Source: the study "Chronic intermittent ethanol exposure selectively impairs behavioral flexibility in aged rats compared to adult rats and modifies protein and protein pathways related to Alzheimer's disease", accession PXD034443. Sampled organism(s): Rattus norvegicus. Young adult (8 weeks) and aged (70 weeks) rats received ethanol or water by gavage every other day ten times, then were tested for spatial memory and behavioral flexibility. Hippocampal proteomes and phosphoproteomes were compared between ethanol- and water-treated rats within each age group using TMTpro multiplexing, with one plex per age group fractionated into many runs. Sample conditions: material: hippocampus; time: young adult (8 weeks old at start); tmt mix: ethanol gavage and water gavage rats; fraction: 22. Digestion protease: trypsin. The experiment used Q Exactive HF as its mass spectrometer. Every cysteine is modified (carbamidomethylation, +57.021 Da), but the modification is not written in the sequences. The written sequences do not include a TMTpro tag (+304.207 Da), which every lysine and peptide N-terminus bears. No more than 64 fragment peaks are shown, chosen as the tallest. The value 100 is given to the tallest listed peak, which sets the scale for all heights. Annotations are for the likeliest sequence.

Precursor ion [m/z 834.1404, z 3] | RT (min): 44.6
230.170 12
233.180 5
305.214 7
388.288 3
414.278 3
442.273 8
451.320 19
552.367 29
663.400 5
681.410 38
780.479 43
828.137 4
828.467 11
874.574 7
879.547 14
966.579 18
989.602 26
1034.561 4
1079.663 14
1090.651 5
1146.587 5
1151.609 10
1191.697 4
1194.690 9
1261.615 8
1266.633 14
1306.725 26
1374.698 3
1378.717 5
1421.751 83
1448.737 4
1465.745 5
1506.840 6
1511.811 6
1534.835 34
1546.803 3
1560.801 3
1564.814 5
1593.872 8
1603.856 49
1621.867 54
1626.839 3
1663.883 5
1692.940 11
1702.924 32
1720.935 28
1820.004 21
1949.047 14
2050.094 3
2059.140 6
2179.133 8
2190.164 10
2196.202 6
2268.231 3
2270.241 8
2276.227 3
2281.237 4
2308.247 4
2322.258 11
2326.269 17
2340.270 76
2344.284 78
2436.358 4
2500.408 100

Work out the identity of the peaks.
305.21 (tag ion) | 414.28 (a1) | 442.27 (b1) | 451.32 (y1) | 552.37 (y2) | 663.40 (y3-18) | 681.41 (y3) | 780.48 (y4) | 828.14 (p-18(3+)) | 828.47 (p-17(3+)) | 874.57 (b2) | 879.55 (y5) | 966.58 (y6) | 989.60 (b3) | 1079.66 (y7) | 1090.65 (b4) | 1191.70 (b5) | 1194.69 (y8) | 1306.73 (b6) | 1421.75 (b7) | 1506.84 (a8) | 1511.81 (y11) | 1534.84 (b8) | 1593.87 (a9) | 1603.86 (b9-18) | 1621.87 (b9) | 1626.84 (y12) | 1692.94 (a10) | 1702.92 (b10-18) | 1720.94 (b10) | 1820.00 (b11) | 1949.05 (b12) | 2050.09 (b13) | 2059.14 (y13) | 2500.41 (p)

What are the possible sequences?
HKDTTDDLSVVETK (confidence 99%)